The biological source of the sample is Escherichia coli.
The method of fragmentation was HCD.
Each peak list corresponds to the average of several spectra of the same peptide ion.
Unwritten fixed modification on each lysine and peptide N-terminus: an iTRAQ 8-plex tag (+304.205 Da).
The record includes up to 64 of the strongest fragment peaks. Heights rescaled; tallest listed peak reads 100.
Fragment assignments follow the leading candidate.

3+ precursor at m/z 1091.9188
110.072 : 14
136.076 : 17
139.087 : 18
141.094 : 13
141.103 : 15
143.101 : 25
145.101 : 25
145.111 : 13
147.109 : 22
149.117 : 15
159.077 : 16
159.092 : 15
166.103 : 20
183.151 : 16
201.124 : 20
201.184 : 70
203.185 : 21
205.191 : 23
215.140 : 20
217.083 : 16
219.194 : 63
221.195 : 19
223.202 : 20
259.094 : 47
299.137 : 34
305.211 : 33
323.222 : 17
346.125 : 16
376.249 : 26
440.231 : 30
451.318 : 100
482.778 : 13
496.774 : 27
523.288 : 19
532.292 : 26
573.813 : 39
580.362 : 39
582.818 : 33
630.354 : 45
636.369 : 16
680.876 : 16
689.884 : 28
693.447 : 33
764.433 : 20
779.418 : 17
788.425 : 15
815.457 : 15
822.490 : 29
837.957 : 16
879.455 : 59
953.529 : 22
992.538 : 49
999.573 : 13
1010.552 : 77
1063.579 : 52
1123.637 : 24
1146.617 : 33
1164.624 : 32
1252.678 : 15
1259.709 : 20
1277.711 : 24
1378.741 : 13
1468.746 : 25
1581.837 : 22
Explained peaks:
* 451.32 = y1 +K
* 580.36 = y2 +E
* 693.45 = y3 +L
* 822.49 = y4 +E
* 953.53 = y5 +M
* 1010.55 = y6 +G
* 1123.64 = y7 +I
* 1252.68 = y8 +E
* 1468.75 = y10 +SE
* 1581.84 = y11 +I
* 376.25 = b1 +A
* 523.29 = b2 +M[Oxidation]
* 636.37 = b3 +L
* 764.43 = b4 +Q
* 879.46 = b5 +D
* 992.54 = b6 +I
* 1063.58 = b7 +A
* 1164.62 = b8 +T
* 1277.71 = b9 +L
* 496.77 = y6-H2O^2+
* 815.46 = b5-CH4SO
* 999.57 = b7-CH4SO
* 1146.62 = b8-H2O
* 1259.71 = b9-H2O
* 159.08 = TG internal
* 201.12 = TV internal
* 215.14 = TL internal
* 217.08 = SE internal
* 259.09 = EE internal
* 346.13 = SEE internal
* 305.21 = cleaved tag
Top hit: AM[Oxidation]LQDIATLTGGTVISEEIGMELEK
Confidence: almost certain
Modified residues: oxidation on M2
Theoretical neutral mass: 3272.7345 Da
Bond coverage: 19 of 24
Taxon: Escherichia coli